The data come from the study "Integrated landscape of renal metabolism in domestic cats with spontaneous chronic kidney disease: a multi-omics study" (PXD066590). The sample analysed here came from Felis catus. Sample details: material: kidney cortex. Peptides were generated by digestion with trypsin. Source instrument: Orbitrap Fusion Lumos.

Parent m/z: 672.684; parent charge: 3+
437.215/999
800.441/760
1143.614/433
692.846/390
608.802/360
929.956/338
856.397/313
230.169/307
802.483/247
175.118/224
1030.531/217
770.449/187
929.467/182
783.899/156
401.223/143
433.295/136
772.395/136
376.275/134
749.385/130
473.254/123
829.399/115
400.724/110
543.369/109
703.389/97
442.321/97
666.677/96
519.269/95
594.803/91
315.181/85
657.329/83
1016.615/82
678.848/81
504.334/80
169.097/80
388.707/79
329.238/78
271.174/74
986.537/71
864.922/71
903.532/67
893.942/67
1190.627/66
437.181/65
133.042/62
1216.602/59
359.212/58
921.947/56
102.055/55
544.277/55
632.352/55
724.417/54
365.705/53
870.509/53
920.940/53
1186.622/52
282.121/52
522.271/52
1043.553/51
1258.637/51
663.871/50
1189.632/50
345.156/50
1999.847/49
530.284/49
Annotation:
imm(E) 102.06
imm(C(cam)) 133.04
int PA 169.10
y1 175.12
tag ion 230.17
y2-NH3 271.17
b4++ 315.18
int AIC(cam) 345.16
y7++ 400.72
b6++ 437.22
b3 473.25
y4 519.27
b8++ 544.28
b9++ 608.80
y5 632.35
b10++ 657.33
parent-H2O+++ 666.68
b11++ 692.85
y6 703.39
b12++ 749.39
y13++ 772.40
y7 800.44
b13++ 829.40
b6-NH3 856.40
b14++ 864.92
y9 1030.53
y10 1143.61
b9 1216.60
y11 1258.64
Proposed sequence: (tmt)-AGDREDITEPAIC(cam)ALR (0.99)
Mods: a TMT 6/10/11-plex tag on the N-terminus and carbamidomethylation on C13 | Elemental formula: C81[13C]4H143N24[15N]O29S | Calculated monoisotopic mass: 2015.0309 Da | Share of listed intensity explained: 63% | Backbone bonds with an ion: 13 of 15 | Protein: Catenin beta 1 (CTNNB1, A0ABI7WMP4)